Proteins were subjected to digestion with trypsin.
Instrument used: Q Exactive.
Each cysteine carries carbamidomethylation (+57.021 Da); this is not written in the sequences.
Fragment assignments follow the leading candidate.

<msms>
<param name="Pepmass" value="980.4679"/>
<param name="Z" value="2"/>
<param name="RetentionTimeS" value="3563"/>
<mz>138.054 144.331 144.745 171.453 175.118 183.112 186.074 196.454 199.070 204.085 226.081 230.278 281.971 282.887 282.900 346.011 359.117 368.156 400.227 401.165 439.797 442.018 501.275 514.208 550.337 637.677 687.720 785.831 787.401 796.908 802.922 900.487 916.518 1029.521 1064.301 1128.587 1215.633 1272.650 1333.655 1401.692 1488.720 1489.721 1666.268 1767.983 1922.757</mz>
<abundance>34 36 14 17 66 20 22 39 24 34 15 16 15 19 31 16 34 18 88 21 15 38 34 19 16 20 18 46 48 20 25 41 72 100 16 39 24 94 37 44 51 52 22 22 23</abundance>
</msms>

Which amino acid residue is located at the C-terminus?
The residue is arginine (R).

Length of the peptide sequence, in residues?
The peptide is 19 residues long.

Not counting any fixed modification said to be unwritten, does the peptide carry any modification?
No modifications to list.

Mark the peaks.
y1	175.118
y3	400.227
y4	501.275
y7	787.401
y8	900.487
y9	1029.521
y10	1128.587
y11	1215.633
y12	1272.650
y13	1401.692
y14	1488.720
b4	401.165
int(GDDA)	359.117
y14 13C	1489.721

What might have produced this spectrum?
IGDDASEGSVELSQATPQR [99%]